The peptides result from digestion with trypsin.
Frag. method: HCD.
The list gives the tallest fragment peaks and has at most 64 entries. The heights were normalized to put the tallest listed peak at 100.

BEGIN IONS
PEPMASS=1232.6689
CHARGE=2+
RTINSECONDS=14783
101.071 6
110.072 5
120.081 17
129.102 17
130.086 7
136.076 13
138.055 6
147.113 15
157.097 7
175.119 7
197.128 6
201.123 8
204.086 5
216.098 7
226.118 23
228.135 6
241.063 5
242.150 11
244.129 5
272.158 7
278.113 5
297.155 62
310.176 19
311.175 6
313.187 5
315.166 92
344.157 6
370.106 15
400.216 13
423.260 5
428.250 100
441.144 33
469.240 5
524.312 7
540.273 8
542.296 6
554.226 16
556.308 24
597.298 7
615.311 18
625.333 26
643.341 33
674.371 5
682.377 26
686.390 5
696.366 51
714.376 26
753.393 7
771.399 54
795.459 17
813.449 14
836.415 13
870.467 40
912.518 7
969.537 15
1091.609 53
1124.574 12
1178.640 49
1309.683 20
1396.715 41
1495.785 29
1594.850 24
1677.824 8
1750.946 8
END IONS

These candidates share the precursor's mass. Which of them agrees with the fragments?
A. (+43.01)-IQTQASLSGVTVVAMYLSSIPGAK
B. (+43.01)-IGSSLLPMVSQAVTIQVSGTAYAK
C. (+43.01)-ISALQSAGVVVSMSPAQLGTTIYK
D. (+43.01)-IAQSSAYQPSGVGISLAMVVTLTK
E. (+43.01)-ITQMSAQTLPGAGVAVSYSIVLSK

Final answer: C, (+43.01)-ISALQSAGVVVSMSPAQLGTTIYK.

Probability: 0.99
Ion assignments:
428.250 → b4
315.166 → b3
297.155 → b3-H2O
771.399 → b8
1091.609 → y10
696.366 → b7-H2O
1178.640 → y11
1396.715 → y13
870.467 → b9
643.341 → b6
1495.785 → y14
682.377 → y6
714.376 → b7
625.333 → b6-H2O
1594.850 → y15
556.308 → b5
226.118 → b2-H2O
1309.683 → y12
310.176 → y2
795.459 → y7
129.102 → a1
969.537 → b10
147.113 → y1
400.216 → int SALQ
136.076 → imm. Y
242.150 → int LQ
1750.946 → y17
272.158 → int SAL
524.312 → y4
157.097 → b1
216.098 → int QS
753.393 → b8-H2O
130.086 → y1-NH3
228.135 → int AGV
101.071 → imm. Q
344.157 → int QSAG
244.129 → b2
423.260 → y3
313.187 → int ALQ